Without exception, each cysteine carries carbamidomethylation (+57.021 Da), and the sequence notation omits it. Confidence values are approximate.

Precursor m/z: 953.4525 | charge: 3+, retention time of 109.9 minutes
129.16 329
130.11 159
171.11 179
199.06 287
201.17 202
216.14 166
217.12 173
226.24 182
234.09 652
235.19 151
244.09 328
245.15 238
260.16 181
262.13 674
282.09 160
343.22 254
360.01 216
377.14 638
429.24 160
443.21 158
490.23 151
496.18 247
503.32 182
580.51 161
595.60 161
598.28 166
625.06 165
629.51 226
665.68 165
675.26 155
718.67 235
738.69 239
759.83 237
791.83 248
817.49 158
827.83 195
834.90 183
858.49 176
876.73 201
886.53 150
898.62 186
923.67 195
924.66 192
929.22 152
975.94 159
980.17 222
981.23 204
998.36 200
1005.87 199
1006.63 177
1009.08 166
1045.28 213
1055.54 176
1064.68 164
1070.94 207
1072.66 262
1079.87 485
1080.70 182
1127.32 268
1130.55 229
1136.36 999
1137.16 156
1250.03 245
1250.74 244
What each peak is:
129.16,y1-H2O
234.09,a2
244.09,b2-H2O
260.16,y2
262.13,b2
360.01,y6++ or b3-NH3
377.14,b3
490.23,b4
503.32,y4
817.49,y7
923.67,y17++
1045.28,y19++
1070.94,b19++
1079.87,y20-H3PO4++
1136.36,y21-H3PO4++
Leading candidate: NFDIIS[+79.9663]ENSNDVRGGLDDVSKNEIK (0.90); alternatively NFDIISENS[+79.9663]NDVRGGLDDVSKNEIK (0.05)
Localization is not certain.
Modifications: phosphorylation on S6; Calculated mass: 2857.3131 Da; Bonds covered: 9 of 24; Source protein: UPF0357 protein YCL012C (YCL012C, Q8J0M4); Protein positions: 66-90; Stretches of unproven order: N1-F2, I5-S6, E7-N8, S9-D18, S20-K21, N22-E23, I24-K25

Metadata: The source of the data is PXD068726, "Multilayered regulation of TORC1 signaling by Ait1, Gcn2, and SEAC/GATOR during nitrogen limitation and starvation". The sample comes from Saccharomyces cerevisiae. The proteins were cleaved with trypsin. Tandem mass spectra were obtained on Orbitrap Fusion Lumos. Low-resolution MS/MS; allow 0.5 m/z on fragment masses.